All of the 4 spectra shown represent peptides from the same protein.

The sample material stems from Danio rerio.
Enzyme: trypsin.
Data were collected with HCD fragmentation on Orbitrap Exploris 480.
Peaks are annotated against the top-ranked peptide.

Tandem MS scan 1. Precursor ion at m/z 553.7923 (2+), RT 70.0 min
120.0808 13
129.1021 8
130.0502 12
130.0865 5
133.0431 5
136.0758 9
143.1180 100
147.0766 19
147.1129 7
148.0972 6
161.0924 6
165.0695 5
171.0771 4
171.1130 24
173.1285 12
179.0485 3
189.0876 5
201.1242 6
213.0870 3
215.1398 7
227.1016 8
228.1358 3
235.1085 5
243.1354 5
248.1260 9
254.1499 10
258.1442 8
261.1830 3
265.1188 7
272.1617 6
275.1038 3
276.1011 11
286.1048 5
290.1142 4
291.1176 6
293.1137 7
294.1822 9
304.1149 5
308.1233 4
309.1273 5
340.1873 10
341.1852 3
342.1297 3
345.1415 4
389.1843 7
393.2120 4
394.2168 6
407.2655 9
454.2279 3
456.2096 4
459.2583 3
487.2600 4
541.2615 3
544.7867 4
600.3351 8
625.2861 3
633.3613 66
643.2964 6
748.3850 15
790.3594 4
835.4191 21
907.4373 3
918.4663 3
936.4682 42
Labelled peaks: 147.1129 -> y1; 294.1822 -> y2; 407.2655 -> y3; 633.3613 -> y5; 748.3850 -> y6; 835.4191 -> y7; 936.4682 -> y8; 171.1130 -> b2; 272.1617 -> b3; 129.1021 -> y1-18; 130.0865 -> y1-17; 918.4663 -> y8-18; 254.1499 -> b3-18; 341.1852 -> b4-18; 456.2096 -> b5-18; 143.1180 -> a2; 544.7867 -> p-18^2; 161.0924 -> internal TS-28; 171.0771 -> internal TS-18; 189.0876 -> internal TS; 213.0870 -> internal DP; 215.1398 -> internal IT; 227.1016 -> internal PE; 243.1354 -> internal EL; 286.1048 -> internal TSD-18; 304.1149 -> internal TSD; 340.1873 -> internal PEL; 342.1297 -> internal DPE; 120.0808 -> imm F
Potential peptides:
1. GITSDPELFK, probability 0.99

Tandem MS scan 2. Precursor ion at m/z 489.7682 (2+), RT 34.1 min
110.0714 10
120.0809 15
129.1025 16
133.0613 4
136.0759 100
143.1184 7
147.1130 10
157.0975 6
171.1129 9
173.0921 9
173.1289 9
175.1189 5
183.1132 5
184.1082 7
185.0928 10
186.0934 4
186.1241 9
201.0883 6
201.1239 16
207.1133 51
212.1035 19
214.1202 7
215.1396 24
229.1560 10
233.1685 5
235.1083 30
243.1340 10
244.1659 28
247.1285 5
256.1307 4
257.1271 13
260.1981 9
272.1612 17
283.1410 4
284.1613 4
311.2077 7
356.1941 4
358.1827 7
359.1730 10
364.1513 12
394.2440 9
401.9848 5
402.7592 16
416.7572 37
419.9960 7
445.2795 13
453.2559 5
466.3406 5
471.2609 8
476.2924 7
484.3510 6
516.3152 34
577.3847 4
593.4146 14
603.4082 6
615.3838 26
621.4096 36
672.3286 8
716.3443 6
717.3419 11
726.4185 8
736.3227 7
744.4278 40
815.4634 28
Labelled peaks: 147.1130 -> y1; 260.1981 -> y2; 445.2795 -> y4; 516.3152 -> y5; 615.3838 -> y6; 744.4278 -> y7; 815.4634 -> y8; 235.1083 -> b2; 364.1513 -> b3; 129.1025 -> y1-18; 726.4185 -> y7-18; 207.1133 -> a2; 143.1184 -> internal VA-28; 171.1129 -> internal VA; 173.0921 -> internal AE-28; 201.0883 -> internal AE; 257.1271 -> internal AGQ; 356.1941 -> internal VAGQ; 136.0759 -> imm Y
Potential peptides:
1. YAEVAGQLK, probability 0.99

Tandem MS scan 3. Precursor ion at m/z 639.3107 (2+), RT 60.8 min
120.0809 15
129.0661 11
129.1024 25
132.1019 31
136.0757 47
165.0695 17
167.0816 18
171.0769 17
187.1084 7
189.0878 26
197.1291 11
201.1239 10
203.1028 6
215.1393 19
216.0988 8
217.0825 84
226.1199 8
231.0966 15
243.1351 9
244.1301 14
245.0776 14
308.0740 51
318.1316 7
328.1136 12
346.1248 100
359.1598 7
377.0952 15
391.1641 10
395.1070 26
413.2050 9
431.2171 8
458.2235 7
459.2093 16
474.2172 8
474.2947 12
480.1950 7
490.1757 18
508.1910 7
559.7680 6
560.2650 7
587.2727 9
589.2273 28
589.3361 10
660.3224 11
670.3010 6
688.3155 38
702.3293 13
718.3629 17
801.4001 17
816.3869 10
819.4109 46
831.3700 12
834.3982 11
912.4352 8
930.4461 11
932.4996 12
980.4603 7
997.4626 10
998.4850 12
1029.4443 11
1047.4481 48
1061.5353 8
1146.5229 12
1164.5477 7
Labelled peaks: 132.1019 -> y1; 474.2947 -> y4; 718.3629 -> y6; 819.4109 -> y7; 932.4996 -> y8; 1061.5353 -> y9; 217.0825 -> b2; 346.1248 -> b3; 459.2093 -> b4; 1047.4481 -> b9; 1146.5229 -> b10; 801.4001 -> y7-18; 328.1136 -> b3-18; 1029.4443 -> b9-18; 189.0878 -> a2; 318.1316 -> a3; 431.2171 -> a4; 197.1291 -> internal IT-18; 203.1028 -> internal TE-28; 215.1393 -> internal IT; 231.0966 -> internal TE; 243.1351 -> internal EI; 244.1301 -> internal DK; 245.0776 -> internal DE; 359.1598 -> internal DKD; 458.2235 -> internal DKDV; 474.2172 -> internal TEDK
Potential peptides:
1. TDEITEDKDVL, probability 0.99

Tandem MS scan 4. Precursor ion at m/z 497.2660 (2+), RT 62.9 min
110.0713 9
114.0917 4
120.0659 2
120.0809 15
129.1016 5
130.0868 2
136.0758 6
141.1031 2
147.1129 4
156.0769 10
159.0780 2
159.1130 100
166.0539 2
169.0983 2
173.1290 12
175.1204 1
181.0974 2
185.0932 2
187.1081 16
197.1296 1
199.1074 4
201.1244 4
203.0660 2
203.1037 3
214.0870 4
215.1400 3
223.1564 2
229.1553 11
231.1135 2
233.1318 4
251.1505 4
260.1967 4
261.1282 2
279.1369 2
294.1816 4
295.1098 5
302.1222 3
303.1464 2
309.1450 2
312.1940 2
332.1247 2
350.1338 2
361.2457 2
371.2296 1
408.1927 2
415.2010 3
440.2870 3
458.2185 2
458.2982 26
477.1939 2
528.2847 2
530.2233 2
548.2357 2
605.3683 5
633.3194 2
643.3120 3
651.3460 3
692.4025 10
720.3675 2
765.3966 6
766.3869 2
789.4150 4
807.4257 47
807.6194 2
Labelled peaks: 147.1129 -> y1; 260.1967 -> y2; 361.2457 -> y3; 458.2982 -> y4; 605.3683 -> y5; 692.4025 -> y6; 807.4257 -> y7; 187.1081 -> b2; 129.1016 -> y1-18; 130.0868 -> y1-17; 440.2870 -> y4-18; 294.1816 -> y5-18^2; 789.4150 -> y7-18; 169.0983 -> b2-18; 159.1130 -> a2; 181.0974 -> internal PT-18; 197.1296 -> internal TL-18; 199.1074 -> internal PT; 203.0660 -> internal DS; 215.1400 -> internal TL; 312.1940 -> internal PTL; 332.1247 -> internal DSF-18; 350.1338 -> internal DSF; 120.0809 -> imm F
Potential peptides:
1. SVDSFPTLK, probability 0.99

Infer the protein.
Protein disulfide-isomerase A2 isoform X1 (pdia2, A0AC58HIL2).

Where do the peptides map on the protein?
TDEITEDKDVL (49-59), YAEVAGQLK (95-103), SVDSFPTLK (127-135), GITSDPELFK (217-226).

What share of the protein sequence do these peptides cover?
Sequence coverage is 7% (39 of 555 residues).